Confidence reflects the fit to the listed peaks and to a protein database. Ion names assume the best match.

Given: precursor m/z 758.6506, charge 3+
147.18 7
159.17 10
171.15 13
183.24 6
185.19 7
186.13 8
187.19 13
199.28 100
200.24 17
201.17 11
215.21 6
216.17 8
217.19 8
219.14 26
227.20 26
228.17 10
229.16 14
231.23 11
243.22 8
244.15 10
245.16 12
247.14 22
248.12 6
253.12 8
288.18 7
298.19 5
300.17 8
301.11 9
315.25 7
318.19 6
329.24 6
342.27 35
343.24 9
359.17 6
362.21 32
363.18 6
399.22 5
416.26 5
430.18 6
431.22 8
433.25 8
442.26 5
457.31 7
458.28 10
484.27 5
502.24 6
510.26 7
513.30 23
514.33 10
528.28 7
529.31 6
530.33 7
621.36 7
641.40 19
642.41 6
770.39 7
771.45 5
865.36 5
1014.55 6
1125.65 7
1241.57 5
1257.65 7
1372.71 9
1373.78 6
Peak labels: 513.30 = y4 | 641.40 = y5 +K | 770.39 = y6 +E | 1014.55 = y8 +DE | 1257.65 = y10 +DQ | 1372.71 = y11 +D | 458.28 = y11+++ | 227.20 = b2 +II | 342.27 = b3 +D | 243.22 = y2-H2O | 244.15 = y2-NH3 | 199.28 = a2 | 514.33 = y4 M+1 | 642.41 = y5 M+1 | 1373.78 = y11 M+1
Suggested sequence: IIDMDANEDDQDEEKHDEL
Estimated probability: 90%
PTMs: none; Formula: C91H140N24O42S; Monoisotopic mass: 2272.9278 Da; Explained intensity: 39%; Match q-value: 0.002; Neutral mass: 2272.930 Da; Stretches of unproven order: M4-E8, D10-Q11, D12-E13, H16-L19

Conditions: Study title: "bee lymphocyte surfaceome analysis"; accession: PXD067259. Species: Apis mellifera. Conditions of this sample: material: hemocytes; extract: cell-surface tryptic shaving peptides. The protein sample was treated with trypsin for digestion. The spectra come from Orbitrap Exploris 240, and fragmentation was by HCD. Expect fragment mass errors of up to 0.5 m/z.